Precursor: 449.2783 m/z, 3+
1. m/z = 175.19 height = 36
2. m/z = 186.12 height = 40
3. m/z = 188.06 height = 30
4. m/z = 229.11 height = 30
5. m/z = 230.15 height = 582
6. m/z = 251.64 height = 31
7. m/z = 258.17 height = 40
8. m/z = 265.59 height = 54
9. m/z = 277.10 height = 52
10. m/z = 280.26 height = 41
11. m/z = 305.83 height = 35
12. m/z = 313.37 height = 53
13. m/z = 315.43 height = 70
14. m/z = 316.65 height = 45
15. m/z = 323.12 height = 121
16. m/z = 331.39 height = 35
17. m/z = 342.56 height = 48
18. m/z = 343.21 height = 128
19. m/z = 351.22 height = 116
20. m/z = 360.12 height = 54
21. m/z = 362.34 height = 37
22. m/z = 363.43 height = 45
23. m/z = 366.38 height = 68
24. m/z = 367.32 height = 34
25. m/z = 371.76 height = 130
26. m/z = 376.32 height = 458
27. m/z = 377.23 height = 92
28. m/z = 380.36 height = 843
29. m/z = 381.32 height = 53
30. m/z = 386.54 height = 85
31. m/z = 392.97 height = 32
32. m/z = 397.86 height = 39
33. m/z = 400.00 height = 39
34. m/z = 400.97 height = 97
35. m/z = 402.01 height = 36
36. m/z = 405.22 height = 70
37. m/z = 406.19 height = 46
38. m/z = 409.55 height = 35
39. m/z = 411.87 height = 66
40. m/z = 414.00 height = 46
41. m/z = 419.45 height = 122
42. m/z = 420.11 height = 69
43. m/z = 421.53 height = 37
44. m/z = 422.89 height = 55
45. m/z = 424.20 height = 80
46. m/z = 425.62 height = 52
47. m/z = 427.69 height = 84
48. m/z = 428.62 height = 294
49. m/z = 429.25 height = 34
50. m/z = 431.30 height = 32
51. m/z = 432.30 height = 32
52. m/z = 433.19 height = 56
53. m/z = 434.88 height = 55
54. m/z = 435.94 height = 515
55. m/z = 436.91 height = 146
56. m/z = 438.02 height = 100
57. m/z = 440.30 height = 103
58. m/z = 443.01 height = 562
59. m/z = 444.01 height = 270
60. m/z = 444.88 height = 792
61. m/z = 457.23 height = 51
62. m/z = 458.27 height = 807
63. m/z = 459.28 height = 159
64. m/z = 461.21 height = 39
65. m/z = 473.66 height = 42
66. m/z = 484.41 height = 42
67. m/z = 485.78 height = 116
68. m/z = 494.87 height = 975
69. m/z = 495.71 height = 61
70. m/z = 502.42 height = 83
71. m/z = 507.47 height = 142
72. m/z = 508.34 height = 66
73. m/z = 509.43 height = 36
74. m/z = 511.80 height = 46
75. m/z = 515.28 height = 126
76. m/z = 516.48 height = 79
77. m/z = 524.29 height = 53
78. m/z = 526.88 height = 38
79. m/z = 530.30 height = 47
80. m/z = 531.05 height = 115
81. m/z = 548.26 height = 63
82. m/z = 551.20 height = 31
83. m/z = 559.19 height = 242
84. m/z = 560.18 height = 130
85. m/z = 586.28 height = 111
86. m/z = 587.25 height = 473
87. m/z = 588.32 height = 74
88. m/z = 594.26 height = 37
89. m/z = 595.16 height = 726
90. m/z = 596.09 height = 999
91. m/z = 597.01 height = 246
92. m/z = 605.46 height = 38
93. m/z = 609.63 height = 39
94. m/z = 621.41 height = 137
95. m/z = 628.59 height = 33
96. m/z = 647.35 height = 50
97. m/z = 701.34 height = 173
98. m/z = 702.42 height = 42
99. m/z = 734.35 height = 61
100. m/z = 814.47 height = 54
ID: [+229.1629]-NLEDIRK[+229.1629] (prob. 0.60)
Ion assignments:
mz,ion
351.22,b4++
376.32,y1
377.23,y1 isotope
440.30,b2-NH3
457.23,b2
485.78,b6++
515.28,y2-NH3
586.28,b3
701.34,b4
702.42,b4 isotope
814.47,b5

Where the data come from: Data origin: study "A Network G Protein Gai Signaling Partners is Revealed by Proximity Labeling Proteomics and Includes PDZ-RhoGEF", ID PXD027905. In terms of species, the sample is from Homo sapiens. Enzymatic digestion was performed using trypsin. These are CID spectra acquired on Orbitrap Fusion. Fragments were measured at unit resolution, so match them within 0.5 m/z.